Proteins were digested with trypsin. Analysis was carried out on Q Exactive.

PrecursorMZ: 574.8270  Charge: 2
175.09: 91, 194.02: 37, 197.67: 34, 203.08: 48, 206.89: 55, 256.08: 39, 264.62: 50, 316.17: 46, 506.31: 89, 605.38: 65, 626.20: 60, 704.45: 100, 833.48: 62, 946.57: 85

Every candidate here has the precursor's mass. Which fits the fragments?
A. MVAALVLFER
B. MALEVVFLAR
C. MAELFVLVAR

Which one? B, MALEVVFLAR. Counting the matched b and y ions gives 0 for A, 7 for B and 3 for C.

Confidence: confident
Assigned peaks: 175.09 (a2), 203.08 (b2), 316.17 (b3), 506.31 (y4), 605.38 (y5), 704.45 (y6), 833.48 (y7), 946.57 (y8)